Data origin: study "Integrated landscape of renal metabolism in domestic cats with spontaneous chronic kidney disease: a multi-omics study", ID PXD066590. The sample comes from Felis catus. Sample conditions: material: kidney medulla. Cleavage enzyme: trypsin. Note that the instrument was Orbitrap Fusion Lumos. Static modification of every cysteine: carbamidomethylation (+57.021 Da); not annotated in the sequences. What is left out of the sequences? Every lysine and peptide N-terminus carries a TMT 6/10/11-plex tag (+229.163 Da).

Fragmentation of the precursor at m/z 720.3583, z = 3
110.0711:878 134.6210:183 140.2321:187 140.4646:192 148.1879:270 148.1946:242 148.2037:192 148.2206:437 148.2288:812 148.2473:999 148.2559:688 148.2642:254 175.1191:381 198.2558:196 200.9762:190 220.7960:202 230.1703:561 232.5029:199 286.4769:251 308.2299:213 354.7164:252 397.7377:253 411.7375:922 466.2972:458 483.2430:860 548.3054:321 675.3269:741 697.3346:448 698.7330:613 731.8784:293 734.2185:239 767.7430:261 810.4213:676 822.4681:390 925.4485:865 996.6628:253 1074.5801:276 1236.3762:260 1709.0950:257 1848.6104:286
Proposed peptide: VHLENMGSHDIVDGNHR
Estimated probability: 99%
Calculated monoisotopic mass: 2158.0541 Da
Intensity explained: 45%
Cleavages seen: 8 of 16
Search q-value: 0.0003
Order not fixed by the main ion series: V1-H2, L3-E4, M6-H9, V12-D13, G14-H16
Annotated peaks: 411.7375 b5(2+) | 110.0711 Imm-H | 925.4485 y8 | 483.2430 y4 | 675.3269 b10(2+) | 810.4213 y7 | 230.1703 cleaved tag | 466.2972 b2 | 697.3346 y6 | 822.4681 b5 | 175.1191 y1 | 354.7164 b4(2+)